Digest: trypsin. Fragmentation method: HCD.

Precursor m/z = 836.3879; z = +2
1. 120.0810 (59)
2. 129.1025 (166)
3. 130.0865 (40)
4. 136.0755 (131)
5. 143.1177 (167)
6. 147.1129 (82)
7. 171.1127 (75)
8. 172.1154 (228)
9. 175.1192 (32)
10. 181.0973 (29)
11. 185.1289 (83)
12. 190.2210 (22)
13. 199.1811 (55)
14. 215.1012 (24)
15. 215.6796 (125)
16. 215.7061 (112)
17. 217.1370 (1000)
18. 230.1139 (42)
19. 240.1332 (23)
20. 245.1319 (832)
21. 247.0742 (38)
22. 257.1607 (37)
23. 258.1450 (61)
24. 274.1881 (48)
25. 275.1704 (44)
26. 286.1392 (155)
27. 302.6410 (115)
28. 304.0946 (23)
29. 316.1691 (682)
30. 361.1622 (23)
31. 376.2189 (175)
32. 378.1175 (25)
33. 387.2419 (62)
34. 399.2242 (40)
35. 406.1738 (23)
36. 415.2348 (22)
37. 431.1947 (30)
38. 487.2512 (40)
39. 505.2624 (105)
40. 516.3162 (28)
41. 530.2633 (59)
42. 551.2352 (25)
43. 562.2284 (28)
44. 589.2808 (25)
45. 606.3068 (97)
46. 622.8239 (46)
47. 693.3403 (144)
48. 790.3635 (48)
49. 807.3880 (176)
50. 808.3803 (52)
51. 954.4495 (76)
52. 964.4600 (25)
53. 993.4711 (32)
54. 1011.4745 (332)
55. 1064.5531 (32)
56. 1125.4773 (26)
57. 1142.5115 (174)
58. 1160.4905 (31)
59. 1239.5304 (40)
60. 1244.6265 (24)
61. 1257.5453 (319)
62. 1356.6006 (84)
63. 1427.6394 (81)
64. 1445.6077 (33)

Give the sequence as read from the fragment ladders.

In neutral form, the 2+ precursor at m/z 836.3879 has a mass of 1670.761 Da.

The y-ion series, read from the C-terminus, with a start of 19.018 (water plus a proton):
y1 147.1129: +128.0951 = K
y2 275.1704: +128.0575 = Q
y3 376.2189: +101.0485 = T
y4 505.2624: +129.0435 = E
y5 606.3068: +101.0444 = T
y6 693.3403: +87.0335 = S
y7 807.3880: +114.0477 = N
y8 954.4495: +147.0615 = F
y9 1011.4745: +57.0250 = G
y10 1142.5115: +131.0370 = M
y11 1257.5453: +115.0338 = D
y12 1356.6006: +99.0553 = V
y13 1427.6394: +71.0388 = A
The last y ion falls 244.13 short of MH+, which corresponds to possibly F + P, or L/I + M

Take a proton (1.007) as the start and read the b series from the N-terminus:
b2 245.1319: +244.1246 = possibly F + P, or L/I + M
b3 316.1691: +71.0372 = A
b4 415.2348: +99.0657 = V
b5 530.2633: +115.0285 = D

That gives <244.1246>AVDMGFNSTETQK; these steps do not settle the rest.

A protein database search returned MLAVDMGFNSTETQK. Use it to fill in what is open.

244.1246: ML, 244.125 by calculation
Whole peptide: calculated 1670.764 Da, measured 1670.761.

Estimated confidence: 0.99
Explained peaks: 147.1129 -> y1, 275.1704 -> y2, 376.2189 -> y3, 505.2624 -> y4, 606.3068 -> y5, 693.3403 -> y6, 807.3880 -> y7, 954.4495 -> y8, 1011.4745 -> y9, 1142.5115 -> y10, 1257.5453 -> y11, 1356.6006 -> y12, 1427.6394 -> y13, 245.1319 -> b2, 316.1691 -> b3, 415.2348 -> b4, 530.2633 -> b5, 129.1025 -> y1-H2O, 130.0865 -> y1-NH3, 257.1607 -> y2-H2O, 258.1450 -> y2-NH3, 487.2512 -> y4-H2O, 589.2808 -> y5-NH3, 790.3635 -> y7-NH3, 993.4711 -> y9-H2O, 1125.4773 -> y10-NH3, 1239.5304 -> y11-H2O, 217.1370 -> a2, 387.2419 -> a4, 143.1177 -> int AV-CO, 171.1127 -> int AV, 185.1289 -> int LA, 215.1012 -> int VD, 230.1139 -> int TQ, 247.0742 -> int DM, 286.1392 -> int AVD, 304.0946 -> int DMG, 399.2242 -> int LAVD, 406.1738 -> int GFNS, 120.0810 -> imm(F)